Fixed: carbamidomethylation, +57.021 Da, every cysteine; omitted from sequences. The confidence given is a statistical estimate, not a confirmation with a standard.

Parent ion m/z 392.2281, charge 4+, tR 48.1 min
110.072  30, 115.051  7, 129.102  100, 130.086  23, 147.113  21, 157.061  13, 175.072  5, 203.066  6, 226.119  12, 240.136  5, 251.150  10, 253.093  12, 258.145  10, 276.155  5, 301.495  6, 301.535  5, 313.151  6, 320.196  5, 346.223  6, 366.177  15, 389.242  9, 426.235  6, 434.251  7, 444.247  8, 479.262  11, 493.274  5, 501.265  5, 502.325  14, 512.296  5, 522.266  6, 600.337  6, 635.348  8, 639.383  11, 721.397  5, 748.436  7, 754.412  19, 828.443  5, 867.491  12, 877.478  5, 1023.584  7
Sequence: VSDKLGVIDHLLEK (confidence 99%)
PTMs: none | Chemical formula: C70H120N18O22 | Monoisotopic mass: 1564.8825 Da | Error: +0.5 ppm | Matched intensity: 70% | Backbone bonds with an ion: 9 of 13 | Source protein: Phosphoglycerate kinase (pgk, A0ABY6I3F0) | Observed mass: 1564.883 Da
Ion assignments: y1 at 147.113, y2 at 276.155, y3 at 389.242, y4 at 502.325, y5 at 639.383, y5++ at 320.196, y6 at 754.412, y7 at 867.491, y7++ at 434.251, y9 at 1023.584, y9++ at 512.296, b6 at 600.337, y1-H2O at 129.102, y1-NH3 at 130.086, y2-H2O at 258.145, internal IDH at 366.177, internal SDKL at 444.247, internal IDHL at 479.262, internal HLLE at 493.274, imm(H) at 110.072

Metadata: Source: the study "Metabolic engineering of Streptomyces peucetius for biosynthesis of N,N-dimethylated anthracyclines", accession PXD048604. The origin of the sample is Streptomyces peucetius subsp. caesius. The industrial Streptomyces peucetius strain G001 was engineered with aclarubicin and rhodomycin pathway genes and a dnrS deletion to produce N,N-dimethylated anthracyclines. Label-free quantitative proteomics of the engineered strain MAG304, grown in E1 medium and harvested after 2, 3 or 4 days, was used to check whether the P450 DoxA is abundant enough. Enzymatic digestion was performed using trypsin. Fragmentation by HCD; spectra measured on Q Exactive HF.